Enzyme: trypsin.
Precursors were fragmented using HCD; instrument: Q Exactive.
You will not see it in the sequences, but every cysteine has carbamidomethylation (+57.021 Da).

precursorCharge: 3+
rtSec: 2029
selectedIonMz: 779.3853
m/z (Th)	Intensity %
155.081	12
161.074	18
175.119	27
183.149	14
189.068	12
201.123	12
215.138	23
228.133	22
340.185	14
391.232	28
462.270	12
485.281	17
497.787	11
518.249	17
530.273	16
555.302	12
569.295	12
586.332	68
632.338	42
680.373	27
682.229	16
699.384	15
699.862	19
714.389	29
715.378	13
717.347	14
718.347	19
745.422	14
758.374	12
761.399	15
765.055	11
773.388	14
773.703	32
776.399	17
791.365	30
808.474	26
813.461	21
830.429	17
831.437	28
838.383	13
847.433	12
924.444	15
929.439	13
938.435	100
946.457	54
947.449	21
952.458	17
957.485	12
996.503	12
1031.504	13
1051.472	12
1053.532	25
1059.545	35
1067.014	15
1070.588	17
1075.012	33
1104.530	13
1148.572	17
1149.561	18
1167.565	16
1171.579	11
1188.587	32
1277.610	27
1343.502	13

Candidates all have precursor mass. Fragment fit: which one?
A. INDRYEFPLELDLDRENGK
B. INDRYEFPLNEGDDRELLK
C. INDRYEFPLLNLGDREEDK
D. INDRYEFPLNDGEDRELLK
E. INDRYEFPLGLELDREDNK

INDRYEFPLELDLDRENGK, listed as A.

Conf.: 99%
Fragment ions: 228.133 -> b2, 340.185 -> int. PLE, 518.249 -> b8++, 530.273 -> y9++, 699.862 -> y12++, 718.347 -> y6, 773.388 -> y13++, 773.703 -> precursor-NH3+++, 791.365 -> b6, 831.437 -> y7, 929.439 -> y8-NH3, 938.435 -> b7, 946.457 -> y8, 1059.545 -> y9, 1067.014 -> b17++, 1148.572 -> b9, 1188.587 -> y10, 1277.610 -> b10